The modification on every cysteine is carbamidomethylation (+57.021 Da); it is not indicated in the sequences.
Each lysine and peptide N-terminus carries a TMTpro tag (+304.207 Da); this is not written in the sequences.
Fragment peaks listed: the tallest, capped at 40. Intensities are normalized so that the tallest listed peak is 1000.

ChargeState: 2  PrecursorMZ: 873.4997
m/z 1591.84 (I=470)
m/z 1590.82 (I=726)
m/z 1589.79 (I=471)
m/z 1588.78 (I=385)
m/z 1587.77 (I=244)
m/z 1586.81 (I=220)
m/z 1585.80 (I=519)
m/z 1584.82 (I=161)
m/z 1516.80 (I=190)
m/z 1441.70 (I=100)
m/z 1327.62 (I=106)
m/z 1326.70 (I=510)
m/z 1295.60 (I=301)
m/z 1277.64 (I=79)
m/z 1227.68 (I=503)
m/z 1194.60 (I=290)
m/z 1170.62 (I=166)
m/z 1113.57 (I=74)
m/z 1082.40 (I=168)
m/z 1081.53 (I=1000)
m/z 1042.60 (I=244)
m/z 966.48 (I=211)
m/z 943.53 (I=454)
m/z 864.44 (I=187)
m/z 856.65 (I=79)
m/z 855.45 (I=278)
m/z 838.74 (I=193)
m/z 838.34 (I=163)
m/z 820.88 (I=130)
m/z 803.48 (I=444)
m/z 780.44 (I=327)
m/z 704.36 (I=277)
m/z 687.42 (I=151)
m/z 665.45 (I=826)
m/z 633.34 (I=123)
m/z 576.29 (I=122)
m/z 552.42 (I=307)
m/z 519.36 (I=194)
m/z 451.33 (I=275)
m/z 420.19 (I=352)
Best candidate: DVGGAVYDLTK (confidence 0.99)
Molecular formula: C66[13C]14H130N14[15N]4O24
Error: -0.5 ppm
Cleavages seen: 10 of 10
Measured neutral mass: 1744.985 Da
Residues the ladder does not order: none
Annotation:
b1 420.19
y1 451.33
b2 519.36
y2 552.42
b3 576.29
b4 633.34
y3 665.45
b5 704.36
y4 780.44
b6 803.48
precursor-H2O(2+) 864.44
y5 943.53
b7 966.48
y6 1042.60
b8 1081.53
b8 isotope 1082.40
y7 1113.57
y8 1170.62
b9 1194.60
y9 1227.68
b10-H2O 1277.64
b10 1295.60
y10 1326.70
y10 isotope 1327.62

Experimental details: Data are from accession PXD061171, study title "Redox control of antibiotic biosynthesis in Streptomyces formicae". Species of origin: Streptomyces formicae. Sample details: material: whole-cell biomass; medium: SFM agar; time: 5 days growth. Proteolysis: trypsin. The measurements used Orbitrap Eclipse as the mass spectrometer and CID for fragmentation. Fragment tolerance: 0.5 m/z.